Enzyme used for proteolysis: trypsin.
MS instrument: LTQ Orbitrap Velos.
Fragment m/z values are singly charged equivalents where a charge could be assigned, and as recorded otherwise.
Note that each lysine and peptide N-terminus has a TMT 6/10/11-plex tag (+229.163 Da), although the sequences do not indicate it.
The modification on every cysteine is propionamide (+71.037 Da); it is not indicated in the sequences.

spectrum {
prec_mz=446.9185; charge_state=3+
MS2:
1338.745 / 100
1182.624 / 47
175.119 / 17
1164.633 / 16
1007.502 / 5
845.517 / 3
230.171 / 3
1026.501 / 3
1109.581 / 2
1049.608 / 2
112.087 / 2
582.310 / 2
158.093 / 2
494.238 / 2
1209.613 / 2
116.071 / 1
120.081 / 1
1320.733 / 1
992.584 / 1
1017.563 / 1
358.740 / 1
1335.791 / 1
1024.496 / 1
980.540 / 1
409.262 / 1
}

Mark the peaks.
175.119 is y1+ | 494.238 is y4+ | 980.540 is y6+ | 358.740 is b2++ | 845.517 is b3+ | 992.584 is b4+ | 1049.608 is b5+ | 1164.633 is b6+ | 158.093 is y1-NH3+ | 1338.745 is precursor+ | 112.087 is imm R-NH3 | 120.081 is imm F | 230.171 is tag ion

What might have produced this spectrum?
EKEFGDR
Chance of being right: 0.99

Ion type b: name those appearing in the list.
b2, b3, b4, b5 and b6.

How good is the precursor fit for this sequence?
Using the theoretical m/z of 446.9188, one obtains an error of -0.6 ppm.

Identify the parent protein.
Peroxiredoxin-like 2A (Prxl2a, Q9CYH2), residues 189 to 195.